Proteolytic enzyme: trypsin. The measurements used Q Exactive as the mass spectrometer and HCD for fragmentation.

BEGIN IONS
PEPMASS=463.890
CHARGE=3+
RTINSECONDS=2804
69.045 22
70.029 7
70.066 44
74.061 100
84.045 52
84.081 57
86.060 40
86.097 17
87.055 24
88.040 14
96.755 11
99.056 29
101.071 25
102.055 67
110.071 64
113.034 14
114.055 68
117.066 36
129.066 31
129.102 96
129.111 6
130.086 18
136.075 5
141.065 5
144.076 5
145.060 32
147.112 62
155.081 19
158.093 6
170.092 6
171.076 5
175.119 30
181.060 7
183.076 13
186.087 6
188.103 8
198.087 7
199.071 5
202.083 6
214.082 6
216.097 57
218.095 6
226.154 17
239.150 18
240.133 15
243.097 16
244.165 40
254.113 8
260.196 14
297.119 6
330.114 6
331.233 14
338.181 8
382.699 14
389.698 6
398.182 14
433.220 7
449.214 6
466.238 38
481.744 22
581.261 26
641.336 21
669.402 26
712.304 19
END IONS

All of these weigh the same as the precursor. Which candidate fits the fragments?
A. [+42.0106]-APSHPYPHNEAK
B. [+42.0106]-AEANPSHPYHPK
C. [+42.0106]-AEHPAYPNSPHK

B
Per candidate, the matched b and y ions number 3 for A, 9 for B and 4 for C.

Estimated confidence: 0.99
Labelled peaks:
70.066 imm(P)
74.061 y1 2+
84.045 imm(E-H2O)
84.081 imm(K-NH3)
86.060 a1
87.055 imm(N)
102.055 imm(E)
110.071 imm(H)
114.055 b1
129.102 y1-H2O
130.086 y1-NH3
136.075 imm(Y)
147.112 y1
226.154 y2-H2O
243.097 b2
244.165 y2
389.698 y6 2+
398.182 internal HPY
433.220 y7 2+
481.744 y8 2+
641.336 y5